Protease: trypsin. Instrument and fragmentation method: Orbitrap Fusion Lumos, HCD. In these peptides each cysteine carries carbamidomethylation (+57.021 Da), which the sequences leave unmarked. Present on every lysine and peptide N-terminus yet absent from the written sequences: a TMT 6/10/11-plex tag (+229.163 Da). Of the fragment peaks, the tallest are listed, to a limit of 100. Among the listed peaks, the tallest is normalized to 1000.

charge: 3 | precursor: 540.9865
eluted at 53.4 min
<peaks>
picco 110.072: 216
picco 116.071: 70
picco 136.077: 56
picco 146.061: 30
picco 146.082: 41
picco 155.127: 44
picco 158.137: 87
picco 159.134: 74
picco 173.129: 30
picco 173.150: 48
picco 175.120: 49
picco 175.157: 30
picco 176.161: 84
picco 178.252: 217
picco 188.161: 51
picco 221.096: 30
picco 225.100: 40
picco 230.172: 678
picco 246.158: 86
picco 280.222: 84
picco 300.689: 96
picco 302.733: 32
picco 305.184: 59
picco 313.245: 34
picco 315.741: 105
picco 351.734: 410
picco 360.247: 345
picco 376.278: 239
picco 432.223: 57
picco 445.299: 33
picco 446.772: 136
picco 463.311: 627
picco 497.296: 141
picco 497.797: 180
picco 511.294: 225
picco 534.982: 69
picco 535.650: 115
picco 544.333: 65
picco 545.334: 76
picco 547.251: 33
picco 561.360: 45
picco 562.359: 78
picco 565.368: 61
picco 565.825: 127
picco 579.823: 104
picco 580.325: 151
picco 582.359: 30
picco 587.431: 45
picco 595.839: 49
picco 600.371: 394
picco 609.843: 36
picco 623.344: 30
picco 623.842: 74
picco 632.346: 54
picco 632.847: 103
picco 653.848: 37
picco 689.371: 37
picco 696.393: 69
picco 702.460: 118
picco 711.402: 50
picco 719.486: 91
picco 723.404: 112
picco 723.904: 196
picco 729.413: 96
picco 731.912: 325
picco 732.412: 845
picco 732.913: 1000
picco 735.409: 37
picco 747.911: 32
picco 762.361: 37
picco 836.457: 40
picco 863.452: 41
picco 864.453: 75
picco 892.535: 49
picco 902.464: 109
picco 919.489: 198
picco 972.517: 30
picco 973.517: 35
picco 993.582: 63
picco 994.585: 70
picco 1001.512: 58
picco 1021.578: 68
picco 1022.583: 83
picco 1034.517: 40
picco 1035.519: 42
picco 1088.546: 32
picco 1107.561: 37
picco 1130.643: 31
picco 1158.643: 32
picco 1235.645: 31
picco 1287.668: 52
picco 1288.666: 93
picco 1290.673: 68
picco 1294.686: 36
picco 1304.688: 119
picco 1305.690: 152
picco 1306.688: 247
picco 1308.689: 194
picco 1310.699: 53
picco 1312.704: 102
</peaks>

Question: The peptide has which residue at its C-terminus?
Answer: Lysine [K].

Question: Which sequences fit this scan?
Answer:
1. KDW(kyn)EHSK (0.90)

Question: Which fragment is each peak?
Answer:
110.072: H immonium
230.172: intact tag
300.689: y3^2
351.734: b2^2
376.278: y1
445.299: y2-H2O
446.772: b3^2
463.311: y2
511.294: b4^2
534.982: parent-H2O^3
579.823: b5^2
582.359: y3-H2O
587.431: b1
600.371: y3
623.344: b6^2
702.460: b2
711.402: y4-H2O
729.413: y4
892.535: b3
902.464: y5-NH3
919.489: y5
993.582: a4
994.585: a4 iso1
1021.578: b4
1022.583: b4 iso1
1034.517: y6
1035.519: y6 iso1
1130.643: a5
1158.643: b5